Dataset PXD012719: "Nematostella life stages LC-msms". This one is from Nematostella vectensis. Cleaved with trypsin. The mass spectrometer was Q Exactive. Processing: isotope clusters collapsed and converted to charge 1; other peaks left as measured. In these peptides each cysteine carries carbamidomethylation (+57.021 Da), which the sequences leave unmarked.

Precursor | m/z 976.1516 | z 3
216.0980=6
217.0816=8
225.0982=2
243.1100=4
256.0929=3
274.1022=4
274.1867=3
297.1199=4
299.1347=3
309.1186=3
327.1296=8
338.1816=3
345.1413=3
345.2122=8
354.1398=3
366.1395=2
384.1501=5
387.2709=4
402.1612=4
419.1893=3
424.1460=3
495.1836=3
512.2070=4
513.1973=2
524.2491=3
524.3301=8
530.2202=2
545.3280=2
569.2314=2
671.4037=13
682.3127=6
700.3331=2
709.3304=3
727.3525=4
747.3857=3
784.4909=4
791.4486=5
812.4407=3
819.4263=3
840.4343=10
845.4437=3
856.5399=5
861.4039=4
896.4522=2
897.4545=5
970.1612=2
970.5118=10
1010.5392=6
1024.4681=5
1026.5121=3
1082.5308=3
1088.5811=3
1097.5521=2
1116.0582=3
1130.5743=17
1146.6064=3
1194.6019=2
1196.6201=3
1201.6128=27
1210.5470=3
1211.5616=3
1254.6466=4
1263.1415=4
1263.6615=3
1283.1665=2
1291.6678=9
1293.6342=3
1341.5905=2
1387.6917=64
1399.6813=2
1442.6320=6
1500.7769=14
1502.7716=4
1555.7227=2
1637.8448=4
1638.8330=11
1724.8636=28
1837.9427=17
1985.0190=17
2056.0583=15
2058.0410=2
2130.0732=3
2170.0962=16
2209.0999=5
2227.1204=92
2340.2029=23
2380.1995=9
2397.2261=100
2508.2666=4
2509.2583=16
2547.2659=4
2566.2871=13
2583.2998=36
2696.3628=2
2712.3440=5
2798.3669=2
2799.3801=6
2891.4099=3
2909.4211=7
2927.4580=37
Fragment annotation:
y(21)	2397.23
y(19)	2227.12
y(11)	1387.69
y(14)	1724.86
y(10)	1201.61
y(20)	2340.20
y(16)	1985.02
y(9)	1130.57
y(15)	1837.94
y(18)	2170.10
y(17)	2056.06
y(12)	1500.78
y(5)	671.40
y(23)++	1291.67
y(21)-NH3	2380.20
b(4)-H2O	327.13
y(4)	524.33
internal-SE	217.08
y(25) iso1	2799.38
b(8)-H2O	682.31
b(3)	216.10
y(19)-H2O	2209.10
b(5)-H2O	384.15
b(5)	402.16
y(3)	387.27
y(22)-NH3	2508.27
y(13)	1637.84
internal-GQG	243.11
internal-SEG	274.10
b(6)-H2O	512.21
y(22)++	1263.14
internal-SEG-H2O	256.09
b(4)	345.14
y(2)	274.19
internal-LSH	338.18
y(13)++	819.43
b(6)-NH3	513.20
b(7)-H2O	569.23
y(25)++	1399.68
internal-SH	225.10
b(6)	530.22
y(25)	2798.37
Likeliest peptide: GASEGQGLGNAFLSHIWACDAIFHLVR
Probability: 99%
Calculated mass: 2925.4344 Da
Precursor mass error: -0.5 ppm
Share of listed intensity explained: 65%
Backbone bonds with an ion: 21 of 26
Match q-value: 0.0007
Source protein: Obg-like ATPase 1 (NEMVEDRAFT_v1g164749, A7S018)
Location: 92-118
Neutral mass: 2925.433 Da
Order taken from the database: G1-A2, C19-I22, V26-R27